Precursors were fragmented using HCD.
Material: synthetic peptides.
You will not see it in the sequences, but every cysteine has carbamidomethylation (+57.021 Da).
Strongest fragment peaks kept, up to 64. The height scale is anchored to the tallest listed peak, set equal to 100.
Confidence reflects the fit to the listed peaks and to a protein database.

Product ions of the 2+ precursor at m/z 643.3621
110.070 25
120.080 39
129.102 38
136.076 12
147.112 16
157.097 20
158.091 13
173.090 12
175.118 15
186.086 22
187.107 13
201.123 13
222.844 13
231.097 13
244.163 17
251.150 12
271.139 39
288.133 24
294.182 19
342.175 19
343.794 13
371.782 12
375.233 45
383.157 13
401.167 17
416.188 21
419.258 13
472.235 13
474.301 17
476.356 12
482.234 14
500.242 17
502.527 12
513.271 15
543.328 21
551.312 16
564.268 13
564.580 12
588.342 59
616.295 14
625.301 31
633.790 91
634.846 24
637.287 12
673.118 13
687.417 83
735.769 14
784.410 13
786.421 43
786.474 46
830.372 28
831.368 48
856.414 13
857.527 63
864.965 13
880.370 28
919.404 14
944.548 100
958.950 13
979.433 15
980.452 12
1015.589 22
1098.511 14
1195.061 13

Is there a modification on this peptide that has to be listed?
No, none to report.

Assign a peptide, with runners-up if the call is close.
GVNASAVVNVTVR
P(correct): 99%

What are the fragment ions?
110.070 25 none
120.080 39 none
129.102 38 a2+
136.076 12 none
147.112 16 none
157.097 20 b2+
158.091 13 y1-NH3+
173.090 12 none
175.118 15 y1+
186.086 22 internal NA
187.107 13 none
201.123 13 internal VT
222.844 13 none
231.097 13 none
244.163 17 none
251.150 12 none
271.139 39 b3+
288.133 24 none
294.182 19 none
342.175 19 b4+
343.794 13 none
371.782 12 none
375.233 45 y3+
383.157 13 none
401.167 17 none
416.188 21 none
419.258 13 none
472.235 13 none
474.301 17 y4+
476.356 12 none
482.234 14 b6-H2O+
500.242 17 b6+
502.527 12 none
513.271 15 none
543.328 21 none
551.312 16 none
564.268 13 none
564.580 12 none
588.342 59 y5+
616.295 14 none
625.301 31 none
633.790 91 none
634.846 24 parent-NH3++
637.287 12 none
673.118 13 none
687.417 83 y6+
735.769 14 none
784.410 13 none
786.421 43 none
786.474 46 y7+
830.372 28 none
831.368 48 none
856.414 13 none
857.527 63 none
864.965 13 none
880.370 28 none
919.404 14 none
944.548 100 y9+
958.950 13 none
979.433 15 none
980.452 12 none
1015.589 22 y10+
1098.511 14 none
1195.061 13 none

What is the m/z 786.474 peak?
The peak at m/z 786.474 is assigned to y7+, which represents the last 7 residues (VVNVTVR), charge 1+.

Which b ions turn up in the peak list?
b2, b3, b4 and b6.